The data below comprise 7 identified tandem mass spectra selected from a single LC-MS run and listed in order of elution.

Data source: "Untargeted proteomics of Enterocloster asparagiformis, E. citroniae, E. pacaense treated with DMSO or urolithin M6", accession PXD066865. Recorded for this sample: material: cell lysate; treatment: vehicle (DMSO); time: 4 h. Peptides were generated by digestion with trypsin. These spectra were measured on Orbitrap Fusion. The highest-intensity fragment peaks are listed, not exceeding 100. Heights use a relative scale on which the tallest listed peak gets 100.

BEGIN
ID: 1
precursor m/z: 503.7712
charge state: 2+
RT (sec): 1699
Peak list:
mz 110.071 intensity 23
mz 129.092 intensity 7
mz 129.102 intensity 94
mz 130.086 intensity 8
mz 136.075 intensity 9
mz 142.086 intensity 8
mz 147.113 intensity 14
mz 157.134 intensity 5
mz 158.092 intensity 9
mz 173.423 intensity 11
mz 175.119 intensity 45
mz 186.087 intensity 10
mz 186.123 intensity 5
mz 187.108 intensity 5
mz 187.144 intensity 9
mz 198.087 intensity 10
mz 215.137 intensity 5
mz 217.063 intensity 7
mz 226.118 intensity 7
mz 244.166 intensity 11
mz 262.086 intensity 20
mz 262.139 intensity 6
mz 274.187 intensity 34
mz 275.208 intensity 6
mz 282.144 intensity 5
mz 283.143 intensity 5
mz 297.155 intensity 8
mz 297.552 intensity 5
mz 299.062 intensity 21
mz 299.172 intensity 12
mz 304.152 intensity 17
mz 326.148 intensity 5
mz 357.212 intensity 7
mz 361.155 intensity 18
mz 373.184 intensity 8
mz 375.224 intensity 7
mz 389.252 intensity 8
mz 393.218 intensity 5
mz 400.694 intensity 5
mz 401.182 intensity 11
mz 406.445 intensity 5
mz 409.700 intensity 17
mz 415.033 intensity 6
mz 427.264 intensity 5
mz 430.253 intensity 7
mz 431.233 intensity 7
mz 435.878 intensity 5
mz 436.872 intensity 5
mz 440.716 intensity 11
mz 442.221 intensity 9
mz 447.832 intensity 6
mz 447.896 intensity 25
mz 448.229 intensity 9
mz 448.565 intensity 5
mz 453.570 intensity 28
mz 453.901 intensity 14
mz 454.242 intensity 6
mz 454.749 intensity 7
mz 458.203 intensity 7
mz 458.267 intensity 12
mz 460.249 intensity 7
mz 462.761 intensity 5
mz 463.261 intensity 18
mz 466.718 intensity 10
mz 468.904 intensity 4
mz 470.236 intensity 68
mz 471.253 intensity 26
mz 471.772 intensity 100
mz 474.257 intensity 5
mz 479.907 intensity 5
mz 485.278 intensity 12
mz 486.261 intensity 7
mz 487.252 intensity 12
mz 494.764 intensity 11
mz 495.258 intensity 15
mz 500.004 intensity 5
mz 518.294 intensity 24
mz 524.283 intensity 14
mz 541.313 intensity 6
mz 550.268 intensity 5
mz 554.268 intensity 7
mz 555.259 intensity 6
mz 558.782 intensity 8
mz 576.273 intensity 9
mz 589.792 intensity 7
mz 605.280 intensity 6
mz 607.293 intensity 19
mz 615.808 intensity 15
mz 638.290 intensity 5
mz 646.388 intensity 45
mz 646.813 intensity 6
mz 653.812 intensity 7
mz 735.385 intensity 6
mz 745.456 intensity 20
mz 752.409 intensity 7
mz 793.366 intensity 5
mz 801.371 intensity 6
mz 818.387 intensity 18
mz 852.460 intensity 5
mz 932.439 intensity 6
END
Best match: M(+15.99)NVKETIR
Estimated probability: 99%
Monoisotopic mass: 1005.5277 Da; Precursor mass error: +0.1 ppm; Bonds covered: 6 of 7; Taxon: [Clostridium] asparagiforme
Explained peaks: 158.092 [y1-17], 175.119 [y1], 198.087 [b2-64], 262.086 [b2], 297.155 [b3-64], 361.155 [b3], 389.252 [y3], 430.253 [y7(2+)], 471.772 [precursor-64(2+)], 494.764 [precursor-18(2+)], 495.258 [precursor-17(2+)], 518.294 [y4], 646.388 [y5], 745.456 [y6]

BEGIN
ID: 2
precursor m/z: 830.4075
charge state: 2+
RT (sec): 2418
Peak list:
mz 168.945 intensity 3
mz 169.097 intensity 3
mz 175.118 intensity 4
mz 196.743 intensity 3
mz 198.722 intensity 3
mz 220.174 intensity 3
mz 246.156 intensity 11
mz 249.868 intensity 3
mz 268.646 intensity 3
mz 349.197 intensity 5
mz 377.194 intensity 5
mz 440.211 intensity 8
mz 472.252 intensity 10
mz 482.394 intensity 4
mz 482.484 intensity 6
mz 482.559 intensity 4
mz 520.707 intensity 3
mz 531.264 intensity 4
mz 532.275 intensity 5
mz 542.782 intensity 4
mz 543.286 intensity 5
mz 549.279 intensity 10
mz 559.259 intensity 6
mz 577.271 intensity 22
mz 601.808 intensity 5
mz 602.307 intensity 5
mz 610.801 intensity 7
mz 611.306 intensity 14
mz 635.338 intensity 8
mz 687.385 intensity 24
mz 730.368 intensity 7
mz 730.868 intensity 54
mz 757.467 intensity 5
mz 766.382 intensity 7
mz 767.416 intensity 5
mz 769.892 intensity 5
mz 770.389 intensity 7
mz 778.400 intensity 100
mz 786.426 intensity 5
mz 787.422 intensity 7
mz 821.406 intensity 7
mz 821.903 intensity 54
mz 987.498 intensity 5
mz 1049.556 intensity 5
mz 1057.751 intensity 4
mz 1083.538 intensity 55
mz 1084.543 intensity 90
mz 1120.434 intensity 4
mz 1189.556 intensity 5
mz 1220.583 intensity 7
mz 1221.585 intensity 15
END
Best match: EAPAAHPAETAAAPEAR
Estimated probability: 99%
Monoisotopic mass: 1658.8012 Da; Precursor mass error: -0.5 ppm; Bonds covered: 7 of 16; Taxon: Enterocloster citroniae
Explained peaks: 175.118 [y1], 246.156 [y2], 377.194 [internal-PAAH], 440.211 [b5], 472.252 [y4], 543.286 [y5], 549.279 [a6], 559.259 [b12(2+)], 577.271 [b6], 601.808 [y12-18(2+)], 602.307 [y12-18(2+) iso1], 610.801 [y12(2+)], 730.368 [y15(2+)], 821.406 [precursor-18(2+)], 821.903 [precursor-17(2+)], 1083.538 [y11], 1220.583 [y12]

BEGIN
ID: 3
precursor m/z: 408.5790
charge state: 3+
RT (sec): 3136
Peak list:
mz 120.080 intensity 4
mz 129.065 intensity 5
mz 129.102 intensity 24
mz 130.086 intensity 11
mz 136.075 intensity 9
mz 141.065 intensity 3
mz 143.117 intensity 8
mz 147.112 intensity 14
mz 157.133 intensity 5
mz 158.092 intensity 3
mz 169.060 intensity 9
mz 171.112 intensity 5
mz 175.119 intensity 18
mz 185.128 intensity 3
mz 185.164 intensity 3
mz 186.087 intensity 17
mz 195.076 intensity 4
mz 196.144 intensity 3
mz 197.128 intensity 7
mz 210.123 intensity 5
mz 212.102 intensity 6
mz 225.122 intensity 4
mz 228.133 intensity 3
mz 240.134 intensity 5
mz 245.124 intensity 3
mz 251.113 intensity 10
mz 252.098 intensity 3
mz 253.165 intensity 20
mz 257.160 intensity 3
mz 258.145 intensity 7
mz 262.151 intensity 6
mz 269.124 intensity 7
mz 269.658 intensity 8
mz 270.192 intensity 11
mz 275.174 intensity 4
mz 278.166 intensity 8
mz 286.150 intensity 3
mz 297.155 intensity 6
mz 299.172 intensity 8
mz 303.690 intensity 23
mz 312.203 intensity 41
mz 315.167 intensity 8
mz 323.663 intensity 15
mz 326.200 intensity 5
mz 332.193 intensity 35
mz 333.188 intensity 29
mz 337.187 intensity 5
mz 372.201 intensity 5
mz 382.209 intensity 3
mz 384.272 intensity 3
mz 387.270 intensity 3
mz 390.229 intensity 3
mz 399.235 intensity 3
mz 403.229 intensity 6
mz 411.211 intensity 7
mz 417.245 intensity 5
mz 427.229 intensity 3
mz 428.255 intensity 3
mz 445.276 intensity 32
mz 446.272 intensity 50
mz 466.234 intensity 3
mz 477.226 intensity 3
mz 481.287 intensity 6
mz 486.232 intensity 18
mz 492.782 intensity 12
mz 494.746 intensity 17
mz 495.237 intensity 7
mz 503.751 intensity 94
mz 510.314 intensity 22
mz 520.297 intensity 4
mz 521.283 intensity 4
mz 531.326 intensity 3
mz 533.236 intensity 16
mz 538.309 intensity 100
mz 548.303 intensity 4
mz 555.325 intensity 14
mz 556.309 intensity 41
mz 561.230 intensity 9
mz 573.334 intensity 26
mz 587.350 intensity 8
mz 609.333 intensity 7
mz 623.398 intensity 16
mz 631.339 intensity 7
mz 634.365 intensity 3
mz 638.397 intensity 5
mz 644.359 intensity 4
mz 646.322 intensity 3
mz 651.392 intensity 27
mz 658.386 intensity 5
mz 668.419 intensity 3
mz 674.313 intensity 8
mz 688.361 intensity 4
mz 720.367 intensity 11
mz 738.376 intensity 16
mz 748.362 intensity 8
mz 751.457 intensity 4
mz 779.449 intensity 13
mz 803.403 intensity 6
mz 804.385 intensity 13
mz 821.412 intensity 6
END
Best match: LRPNGLQIGQK
Estimated probability: 99%
Monoisotopic mass: 1222.7146 Da; Precursor mass error: +0.5 ppm; Bonds covered: 8 of 10
Explained peaks: 129.102 [y1-18], 130.086 [y1-17], 147.112 [y1], 175.119 [b3-18(2+)], 253.165 [b2-17], 257.160 [y2-18], 258.145 [y2-17], 269.124 [internal-PNG], 269.658 [b5(2+)], 270.192 [b2], 275.174 [y2], 299.172 [internal-GLQ], 315.167 [y3-17], 326.200 [b6(2+)], 332.193 [y3], 382.209 [internal-PNGL], 390.229 [b7(2+)], 427.229 [internal-QIGQ], 445.276 [y4], 481.287 [b4], 510.314 [a5], 520.297 [b5-18], 521.283 [b5-17], 538.309 [b5], 556.309 [y5-17], 573.334 [y5], 623.398 [a6], 634.365 [b6-17], 651.392 [b6], 751.457 [a7], 779.449 [b7]

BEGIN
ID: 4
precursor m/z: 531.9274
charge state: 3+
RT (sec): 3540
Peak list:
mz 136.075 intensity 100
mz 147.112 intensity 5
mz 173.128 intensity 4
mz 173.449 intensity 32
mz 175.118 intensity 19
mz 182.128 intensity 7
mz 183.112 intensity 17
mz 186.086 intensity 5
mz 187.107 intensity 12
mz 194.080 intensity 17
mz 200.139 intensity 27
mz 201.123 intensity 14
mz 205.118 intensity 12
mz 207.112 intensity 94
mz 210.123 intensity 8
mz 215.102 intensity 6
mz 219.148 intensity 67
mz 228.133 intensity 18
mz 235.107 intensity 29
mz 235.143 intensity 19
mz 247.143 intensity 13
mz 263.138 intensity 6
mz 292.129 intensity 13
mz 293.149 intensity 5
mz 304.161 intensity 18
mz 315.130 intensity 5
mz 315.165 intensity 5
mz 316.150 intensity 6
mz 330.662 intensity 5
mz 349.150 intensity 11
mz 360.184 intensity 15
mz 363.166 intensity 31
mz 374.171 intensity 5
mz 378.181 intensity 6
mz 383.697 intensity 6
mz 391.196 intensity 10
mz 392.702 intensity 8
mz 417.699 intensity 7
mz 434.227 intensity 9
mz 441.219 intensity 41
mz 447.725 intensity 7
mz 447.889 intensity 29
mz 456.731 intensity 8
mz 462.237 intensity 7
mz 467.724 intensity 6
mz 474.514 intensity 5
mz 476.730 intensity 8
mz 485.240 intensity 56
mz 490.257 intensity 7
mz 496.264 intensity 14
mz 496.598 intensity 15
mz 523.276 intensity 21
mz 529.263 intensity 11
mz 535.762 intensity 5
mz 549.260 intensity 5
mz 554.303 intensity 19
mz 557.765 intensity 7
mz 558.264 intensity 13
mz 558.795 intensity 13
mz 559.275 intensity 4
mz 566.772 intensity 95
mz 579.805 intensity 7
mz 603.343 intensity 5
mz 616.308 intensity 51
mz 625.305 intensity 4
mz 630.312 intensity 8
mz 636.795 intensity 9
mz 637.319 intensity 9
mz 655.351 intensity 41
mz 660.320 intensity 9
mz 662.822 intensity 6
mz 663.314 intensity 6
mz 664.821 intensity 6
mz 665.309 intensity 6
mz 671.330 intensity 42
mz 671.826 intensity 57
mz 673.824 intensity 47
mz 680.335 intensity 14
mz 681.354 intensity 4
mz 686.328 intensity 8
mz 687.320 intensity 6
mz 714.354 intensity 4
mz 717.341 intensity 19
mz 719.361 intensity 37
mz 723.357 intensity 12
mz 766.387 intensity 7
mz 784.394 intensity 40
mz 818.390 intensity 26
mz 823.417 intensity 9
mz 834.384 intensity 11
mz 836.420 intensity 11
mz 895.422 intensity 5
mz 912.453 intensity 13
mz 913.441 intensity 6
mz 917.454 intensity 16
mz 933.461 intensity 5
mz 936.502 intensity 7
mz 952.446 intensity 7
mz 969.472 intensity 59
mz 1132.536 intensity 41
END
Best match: AYQVYGQETIHER
Estimated probability: 99%
Monoisotopic mass: 1592.7583 Da; Precursor mass error: +1.3 ppm; Bonds covered: 11 of 12; Taxon: Enterocloster citroniae
Explained peaks: 136.075 [Y immonium], 175.118 [y1], 186.086 [internal-GQ], 200.139 [internal-QV-28], 207.112 [a2], 228.133 [internal-QV], 235.107 [b2], 235.143 [internal-VY-28], 263.138 [internal-VY], 292.129 [internal-YQ], 304.161 [y2], 315.130 [internal-GQE], 349.150 [internal-YGQ], 363.166 [b3], 383.697 [y6-18(2+)], 391.196 [internal-YQV], 392.702 [y6(2+)], 441.219 [y3], 447.725 [y7-18(2+)], 456.731 [y7(2+)], 462.237 [b4], 476.730 [y8-17(2+)], 485.240 [y8(2+)], 554.303 [y4], 557.765 [y9-18(2+)], 558.264 [y9-17(2+)], 566.772 [y9(2+)], 616.308 [y10(2+)], 655.351 [y5], 671.330 [y11-18(2+)], 671.826 [y11-17(2+)], 680.335 [y11(2+)], 766.387 [y6-18], 784.394 [y6], 895.422 [y7-17], 912.453 [y7], 952.446 [y8-17], 969.472 [y8], 1132.536 [y9]

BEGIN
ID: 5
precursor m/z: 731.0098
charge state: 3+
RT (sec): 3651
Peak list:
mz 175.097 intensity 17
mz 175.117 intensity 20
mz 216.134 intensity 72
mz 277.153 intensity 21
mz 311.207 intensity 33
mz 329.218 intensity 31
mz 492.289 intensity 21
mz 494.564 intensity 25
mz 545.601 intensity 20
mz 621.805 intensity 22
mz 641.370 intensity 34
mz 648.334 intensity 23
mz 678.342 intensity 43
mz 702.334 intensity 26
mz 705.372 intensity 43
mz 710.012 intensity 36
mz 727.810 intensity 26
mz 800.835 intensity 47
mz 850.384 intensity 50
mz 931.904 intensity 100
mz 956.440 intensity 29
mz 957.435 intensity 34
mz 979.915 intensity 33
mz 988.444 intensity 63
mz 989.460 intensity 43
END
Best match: SKLYVEEC[+58.0055]YANQGPTM[+15.9949]KR
Estimated probability: 90%
Taxon: Enterocloster hominis
Explained peaks: 175.117 [y1], 216.134 [b2], 277.153 [internal-LY], 311.207 [b3-18], 329.218 [b3], 492.289 [b4], 641.370 [y6-64], 705.372 [y6], 727.810 [y12-17(2+)], 800.835 [y13(2+)], 850.384 [y14(2+)], 931.904 [y15(2+)], 956.440 [y16-64(2+)], 979.915 [y16-17(2+)], 988.444 [y16(2+)]

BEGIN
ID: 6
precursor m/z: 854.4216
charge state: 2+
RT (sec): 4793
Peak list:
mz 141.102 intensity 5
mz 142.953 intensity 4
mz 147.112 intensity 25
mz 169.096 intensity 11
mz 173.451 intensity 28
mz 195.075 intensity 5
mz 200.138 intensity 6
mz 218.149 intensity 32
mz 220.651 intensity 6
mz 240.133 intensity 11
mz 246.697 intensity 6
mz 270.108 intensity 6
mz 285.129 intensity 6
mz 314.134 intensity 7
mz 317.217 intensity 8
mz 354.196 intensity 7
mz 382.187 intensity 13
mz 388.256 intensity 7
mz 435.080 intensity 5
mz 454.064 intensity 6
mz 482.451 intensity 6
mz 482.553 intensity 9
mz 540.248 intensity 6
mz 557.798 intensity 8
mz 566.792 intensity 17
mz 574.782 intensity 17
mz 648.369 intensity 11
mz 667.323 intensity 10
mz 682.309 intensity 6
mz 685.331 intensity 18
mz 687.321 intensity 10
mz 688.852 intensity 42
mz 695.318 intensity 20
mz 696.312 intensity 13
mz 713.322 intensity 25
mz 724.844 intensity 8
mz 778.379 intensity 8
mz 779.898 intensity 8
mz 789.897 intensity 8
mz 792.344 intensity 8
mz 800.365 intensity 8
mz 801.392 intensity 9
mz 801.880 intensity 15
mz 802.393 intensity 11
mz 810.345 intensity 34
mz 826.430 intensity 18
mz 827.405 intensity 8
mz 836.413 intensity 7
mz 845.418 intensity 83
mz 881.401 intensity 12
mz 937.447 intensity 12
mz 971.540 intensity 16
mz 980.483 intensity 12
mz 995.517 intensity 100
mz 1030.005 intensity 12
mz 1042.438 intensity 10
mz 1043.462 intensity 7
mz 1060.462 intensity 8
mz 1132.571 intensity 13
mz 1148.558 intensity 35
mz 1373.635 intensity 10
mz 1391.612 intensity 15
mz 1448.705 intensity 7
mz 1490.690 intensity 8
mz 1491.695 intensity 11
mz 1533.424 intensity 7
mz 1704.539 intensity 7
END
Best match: ETTPFHPYSPYAVAK
Estimated probability: 99%
Monoisotopic mass: 1706.8304 Da; Precursor mass error: -1.0 ppm; Bonds covered: 9 of 14; Taxon: [Clostridium] asparagiforme
Explained peaks: 147.112 [y1], 200.138 [y2-18], 218.149 [y2], 314.134 [b3-18], 317.217 [y3], 382.187 [internal-PFH], 388.256 [y4], 566.792 [y10(2+)], 648.369 [y6], 685.331 [a6], 688.852 [y12(2+)], 695.318 [b6-18], 696.312 [b12(2+)], 713.322 [b6], 789.897 [y14(2+)], 845.418 [precursor-18(2+)], 995.517 [y9], 1060.462 [b9], 1132.571 [y10], 1391.612 [b12], 1490.690 [b13], 1491.695 [b13 iso1]

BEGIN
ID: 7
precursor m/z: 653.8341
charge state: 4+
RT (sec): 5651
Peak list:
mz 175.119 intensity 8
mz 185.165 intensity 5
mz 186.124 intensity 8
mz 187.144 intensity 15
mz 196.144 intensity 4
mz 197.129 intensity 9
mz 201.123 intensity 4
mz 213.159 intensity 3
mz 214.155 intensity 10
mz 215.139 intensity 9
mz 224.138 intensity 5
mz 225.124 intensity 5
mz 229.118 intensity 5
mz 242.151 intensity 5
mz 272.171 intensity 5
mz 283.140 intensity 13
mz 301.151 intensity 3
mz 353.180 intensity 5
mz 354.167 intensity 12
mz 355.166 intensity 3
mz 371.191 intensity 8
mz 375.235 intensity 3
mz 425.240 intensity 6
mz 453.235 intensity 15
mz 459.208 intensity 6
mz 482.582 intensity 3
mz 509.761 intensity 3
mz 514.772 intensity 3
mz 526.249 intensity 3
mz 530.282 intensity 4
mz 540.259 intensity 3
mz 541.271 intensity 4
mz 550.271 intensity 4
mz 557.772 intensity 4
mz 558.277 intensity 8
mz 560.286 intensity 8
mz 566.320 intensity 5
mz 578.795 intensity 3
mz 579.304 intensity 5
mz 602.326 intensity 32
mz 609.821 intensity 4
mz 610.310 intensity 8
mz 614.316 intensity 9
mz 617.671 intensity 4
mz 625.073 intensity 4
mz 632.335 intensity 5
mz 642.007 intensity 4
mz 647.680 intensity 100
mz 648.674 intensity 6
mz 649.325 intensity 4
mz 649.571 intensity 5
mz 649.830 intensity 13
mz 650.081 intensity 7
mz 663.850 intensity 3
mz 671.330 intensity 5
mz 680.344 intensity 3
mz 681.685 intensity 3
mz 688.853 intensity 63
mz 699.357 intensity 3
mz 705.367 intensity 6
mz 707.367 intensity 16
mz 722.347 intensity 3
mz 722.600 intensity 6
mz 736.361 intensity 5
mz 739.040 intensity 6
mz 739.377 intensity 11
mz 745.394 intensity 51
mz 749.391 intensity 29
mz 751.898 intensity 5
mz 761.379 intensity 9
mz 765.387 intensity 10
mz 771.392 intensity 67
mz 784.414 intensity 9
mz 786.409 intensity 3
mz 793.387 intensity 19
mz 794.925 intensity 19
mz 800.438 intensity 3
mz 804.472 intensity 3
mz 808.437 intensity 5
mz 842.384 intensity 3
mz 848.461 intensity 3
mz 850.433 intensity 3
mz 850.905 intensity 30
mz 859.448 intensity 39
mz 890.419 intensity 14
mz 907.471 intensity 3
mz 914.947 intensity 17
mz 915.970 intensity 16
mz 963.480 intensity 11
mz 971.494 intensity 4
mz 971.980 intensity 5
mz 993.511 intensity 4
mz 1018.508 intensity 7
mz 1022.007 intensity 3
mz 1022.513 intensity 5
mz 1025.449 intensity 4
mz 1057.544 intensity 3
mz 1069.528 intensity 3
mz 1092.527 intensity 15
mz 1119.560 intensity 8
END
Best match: DGKPTATIKDGDSVIFYNFRPDR
Estimated probability: 99%
Monoisotopic mass: 2611.3031 Da; Precursor mass error: +1.6 ppm; Bonds covered: 14 of 22; Taxon: Enterocloster hominis
Explained peaks: 175.119 [y1], 283.140 [b3-18], 301.151 [b3], 371.191 [internal-PTAT], 557.772 [y8(2+)], 578.795 [y20(4+)], 610.310 [y15(3+)], 614.316 [y9(2+)], 625.073 [y22(4+)], 649.325 [precursor-18(4+)], 649.571 [precursor-17(4+)], 663.850 [y10(2+)], 671.330 [b7], 681.685 [y17(3+)], 705.367 [y18(3+)], 707.367 [y11(2+)], 739.040 [y19(3+)], 739.377 [y19(3+) iso1], 771.392 [y20(3+)], 784.414 [b8], 786.409 [y6-18], 793.387 [y13(2+)], 842.384 [y14-17(2+)], 850.905 [y14(2+)], 914.947 [y15(2+)], 971.494 [y16(2+)], 1022.007 [y17(2+)], 1022.513 [y17(2+) iso1], 1057.544 [y18(2+)]